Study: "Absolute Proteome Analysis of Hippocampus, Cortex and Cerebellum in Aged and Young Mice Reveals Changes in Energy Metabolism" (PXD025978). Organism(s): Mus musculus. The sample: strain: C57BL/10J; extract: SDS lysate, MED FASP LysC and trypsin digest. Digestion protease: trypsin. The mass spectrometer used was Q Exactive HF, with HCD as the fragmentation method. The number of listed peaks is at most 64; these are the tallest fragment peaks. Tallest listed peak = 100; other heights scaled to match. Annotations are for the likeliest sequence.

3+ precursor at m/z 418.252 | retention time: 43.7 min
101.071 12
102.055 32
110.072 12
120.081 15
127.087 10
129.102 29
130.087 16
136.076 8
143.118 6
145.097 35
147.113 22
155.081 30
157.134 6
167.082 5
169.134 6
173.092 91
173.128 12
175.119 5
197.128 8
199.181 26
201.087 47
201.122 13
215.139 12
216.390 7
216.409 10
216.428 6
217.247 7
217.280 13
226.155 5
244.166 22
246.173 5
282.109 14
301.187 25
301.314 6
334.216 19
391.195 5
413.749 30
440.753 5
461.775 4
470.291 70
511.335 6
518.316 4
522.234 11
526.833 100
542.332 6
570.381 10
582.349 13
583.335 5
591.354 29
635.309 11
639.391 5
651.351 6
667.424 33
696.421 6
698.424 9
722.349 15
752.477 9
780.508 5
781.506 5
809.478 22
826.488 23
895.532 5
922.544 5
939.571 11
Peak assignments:
m/z 526.833: y9++
m/z 173.092: a2+
m/z 470.291: y8++
m/z 201.087: b2+
m/z 102.055: imm. E
m/z 155.081: int. GP
m/z 413.749: y7++
m/z 591.354: y10++
m/z 129.102: y1-H2O+
m/z 301.187: y3+
m/z 826.488: y7+
m/z 147.113: y1+
m/z 244.166: y2+
m/z 130.087: y1-NH3+
m/z 582.349: y10-H2O++
m/z 101.071: imm. Q
m/z 939.571: y8+
m/z 127.087: int. GP-CO
m/z 542.332: y5+
m/z 511.335: int. IIQR
m/z 922.544: y8-NH3+
m/z 226.155: y2-H2O+
m/z 518.316: y9-NH3++
m/z 461.775: y8-NH3++
Interpretation: AEIIQRLQGPK
Match confidence: 99%
Lower-ranked matches: none close
Calculated monoisotopic mass: 1251.7299 Da
Explained intensity: 60%
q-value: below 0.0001
Taxon: Mus musculus
Measured neutral mass: 1251.734 Da